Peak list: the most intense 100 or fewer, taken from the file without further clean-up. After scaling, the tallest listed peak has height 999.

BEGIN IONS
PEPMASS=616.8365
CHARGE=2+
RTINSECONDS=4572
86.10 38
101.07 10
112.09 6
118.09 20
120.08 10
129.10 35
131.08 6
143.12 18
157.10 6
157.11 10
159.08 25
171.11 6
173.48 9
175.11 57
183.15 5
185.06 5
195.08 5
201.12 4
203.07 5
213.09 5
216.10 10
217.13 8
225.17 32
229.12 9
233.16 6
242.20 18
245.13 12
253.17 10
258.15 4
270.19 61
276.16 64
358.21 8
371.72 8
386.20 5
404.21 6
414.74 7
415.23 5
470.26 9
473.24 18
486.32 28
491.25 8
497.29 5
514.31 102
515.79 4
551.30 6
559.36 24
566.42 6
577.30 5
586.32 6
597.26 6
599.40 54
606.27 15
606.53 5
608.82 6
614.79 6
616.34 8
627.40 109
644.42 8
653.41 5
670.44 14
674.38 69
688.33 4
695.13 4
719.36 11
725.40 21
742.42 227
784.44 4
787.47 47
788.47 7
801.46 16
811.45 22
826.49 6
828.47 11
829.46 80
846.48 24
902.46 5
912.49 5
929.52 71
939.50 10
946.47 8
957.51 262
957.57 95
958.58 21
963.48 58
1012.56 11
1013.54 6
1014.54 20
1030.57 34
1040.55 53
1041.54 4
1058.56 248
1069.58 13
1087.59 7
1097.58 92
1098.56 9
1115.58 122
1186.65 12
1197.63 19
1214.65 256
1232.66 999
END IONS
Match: RLPFLDSQTGV, 99%
Monoisotopic mass: 1231.6561 Da; Precursor error: +1.9 ppm; Share of listed intensity explained: 78%; Bond coverage: 8 of 10; Neutral mass: 1231.658 Da; Residues whose order the peaks leave open: R1-L2, P3-F4
Annotation:
p	1232.66
b8	957.51
b9	1058.56
b6	742.42
b10	1115.58
b5	627.40
b4	514.31
b10-H2O	1097.58
b7	829.46
a8	929.52
y3	276.16
b2	270.19
y9	963.48
y2	175.11
a5	599.40
b9-H2O	1040.55
imm. L/I	86.10
a9	1030.57
a4	486.32
int TG	159.08
b7-H2O	811.45
b6-NH3	725.40
y1	118.09
y5-H2O	473.24
a2	242.20
a7	801.46
y6	606.27
int PF	245.13
y7	719.36
b2-NH3	253.17
b8-H2O	939.50
imm. F	120.08
int SQ	216.10
imm. Q	101.07
int LD	229.12
b8-H2O 2+	470.26
b10-NH3	1098.56
int PF-CO	217.13
y5	491.25
b6 2+	371.72
int LPF	358.21
a10	1087.59
y2-H2O	157.10
int TG-CO	131.08
y4	404.21
imm. R-NH3	112.09
y4-H2O	386.20
int DS	203.07
int DS-H2O	185.06
b4-NH3	497.29
b7 2+	415.23
y3-H2O	258.15
b9-NH3	1041.54
int PFLDSQ	688.33
int LD-CO	201.12

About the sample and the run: This one is from Homo sapiens. Sample details: run type: fraction series; strain: SK-N-MC expressing HLA-A*02:01; material: cells; health: Ewing sarcoma; treatment: untreated; extract: HLA class I peptides (bb7.2 immunoprecipitation); fraction: 6. No protease was used to prepare these peptides. Instrument of acquisition: Orbitrap Fusion.